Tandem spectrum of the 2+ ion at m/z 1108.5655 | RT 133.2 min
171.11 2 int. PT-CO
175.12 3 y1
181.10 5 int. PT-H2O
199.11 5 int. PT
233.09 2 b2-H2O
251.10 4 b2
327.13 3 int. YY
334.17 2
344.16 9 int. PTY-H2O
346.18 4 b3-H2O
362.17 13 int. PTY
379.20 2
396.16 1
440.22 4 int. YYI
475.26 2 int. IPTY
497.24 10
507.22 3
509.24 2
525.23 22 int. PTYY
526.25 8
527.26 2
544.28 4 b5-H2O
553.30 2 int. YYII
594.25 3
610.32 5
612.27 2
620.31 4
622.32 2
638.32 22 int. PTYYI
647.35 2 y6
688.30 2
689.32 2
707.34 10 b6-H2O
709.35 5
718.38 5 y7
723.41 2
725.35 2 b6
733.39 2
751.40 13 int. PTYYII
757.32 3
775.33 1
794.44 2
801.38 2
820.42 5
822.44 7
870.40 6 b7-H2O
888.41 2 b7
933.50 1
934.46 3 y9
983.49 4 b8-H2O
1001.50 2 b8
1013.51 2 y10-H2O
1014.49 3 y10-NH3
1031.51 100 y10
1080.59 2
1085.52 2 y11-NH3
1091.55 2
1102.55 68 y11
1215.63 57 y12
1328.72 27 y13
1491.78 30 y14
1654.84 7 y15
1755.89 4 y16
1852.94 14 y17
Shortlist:
- YSIPTYYIIAPSEASSNLAR - confident, 99%
Elemental formula: C101H154N24O32; Theoretical neutral mass: 2215.1161 Da; Precursor mass error: +0.2 ppm; Intensity explained: 85%; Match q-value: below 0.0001; Protein's organism: Aquifex aeolicus; Precursor neutral mass: 2215.116 Da; Order taken from the database: Y1-S2, S12-E13, S15-A19

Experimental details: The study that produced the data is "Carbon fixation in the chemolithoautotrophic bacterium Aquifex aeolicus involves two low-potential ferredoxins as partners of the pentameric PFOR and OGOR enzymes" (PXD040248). Sample source (organism): Aquifex aeolicus. Sample conditions: strain: VF5; material: cells; medium: SME mineral medium with thiosulfate under H2/CO2; time: late exponential phase; extract: total protein extract (5% SDS), S-Trap digestion. The proteins were cleaved with trypsin. Spectra from Q Exactive, fragmentation method HCD.